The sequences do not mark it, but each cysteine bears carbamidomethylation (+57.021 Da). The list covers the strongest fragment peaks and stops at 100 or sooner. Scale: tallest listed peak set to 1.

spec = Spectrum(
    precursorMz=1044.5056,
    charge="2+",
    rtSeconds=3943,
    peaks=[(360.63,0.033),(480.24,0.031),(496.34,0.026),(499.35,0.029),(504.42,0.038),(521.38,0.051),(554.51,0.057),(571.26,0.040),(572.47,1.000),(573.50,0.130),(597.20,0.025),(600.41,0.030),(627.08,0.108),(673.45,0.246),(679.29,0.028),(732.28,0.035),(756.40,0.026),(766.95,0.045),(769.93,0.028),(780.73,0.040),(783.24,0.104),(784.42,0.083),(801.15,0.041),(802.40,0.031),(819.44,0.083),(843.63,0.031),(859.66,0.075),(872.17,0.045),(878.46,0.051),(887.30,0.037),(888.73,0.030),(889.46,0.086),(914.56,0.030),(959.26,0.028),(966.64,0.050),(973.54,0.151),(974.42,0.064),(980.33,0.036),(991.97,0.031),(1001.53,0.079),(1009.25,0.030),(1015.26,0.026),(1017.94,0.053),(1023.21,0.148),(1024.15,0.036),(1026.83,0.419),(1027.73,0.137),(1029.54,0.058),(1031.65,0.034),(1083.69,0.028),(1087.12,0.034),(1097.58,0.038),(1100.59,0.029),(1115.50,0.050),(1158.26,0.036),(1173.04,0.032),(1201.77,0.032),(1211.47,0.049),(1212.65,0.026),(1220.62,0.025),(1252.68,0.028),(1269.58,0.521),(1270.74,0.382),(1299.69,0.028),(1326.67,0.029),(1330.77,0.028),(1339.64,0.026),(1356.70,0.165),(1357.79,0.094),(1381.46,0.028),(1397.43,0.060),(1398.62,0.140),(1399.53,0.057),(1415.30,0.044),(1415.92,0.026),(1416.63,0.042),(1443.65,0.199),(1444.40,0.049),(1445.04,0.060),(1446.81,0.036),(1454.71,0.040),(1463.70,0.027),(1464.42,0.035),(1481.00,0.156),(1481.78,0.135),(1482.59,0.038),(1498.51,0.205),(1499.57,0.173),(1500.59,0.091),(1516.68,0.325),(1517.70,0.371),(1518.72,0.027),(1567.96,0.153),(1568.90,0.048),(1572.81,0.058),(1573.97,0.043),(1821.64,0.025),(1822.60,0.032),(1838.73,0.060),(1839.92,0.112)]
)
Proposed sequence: EWSLESSPAQNWTPPQPK[+6.0201], 0.99
PTMs: a heavy SILAC label on K18
Chemical formula: C88[13C]6H136N24O30
Calculated mass: 2087.0055 Da
Mass error: -4.3 ppm
Explained intensity: 49%
Bond coverage: 7 of 17
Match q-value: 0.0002
Protein match: ADP-ribosylation factor GTPase-activating protein 1 (Arfgap1, Q9EPJ9)
Taxon: Mus musculus
Precursor neutral mass: 2086.997 Da
Identified fragments: {"572.47": "y5+", "1269.58": "y11+", "1270.74": "y11+ M+1", "1517.70": "b13+ M+1", "1516.68": "b13+", "673.45": "y6+", "1443.65": "y13+", "1356.70": "y12+", "973.54": "y8+", "1398.62": "b12-NH3+", "573.50": "y5+ M+1", "1357.79": "y12+ M+1", "819.44": "b7+", "974.42": "y8+ M+1", "1572.81": "y14+", "1399.53": "b12-NH3+ M+1", "1115.50": "b10+", "1211.47": "b11-H2O+", "1573.97": "y14+ M+1", "1097.58": "b10-H2O+", "732.28": "b6+", "1252.68": "y11-NH3+", "1339.64": "y12-NH3+"}

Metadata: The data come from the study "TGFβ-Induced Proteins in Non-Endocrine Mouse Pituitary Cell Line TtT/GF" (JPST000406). Species of origin: Mus musculus. enzyme=trypsin. Spectrometer: LTQ Orbitrap. MS2 resolution: low (0.5 m/z tolerance).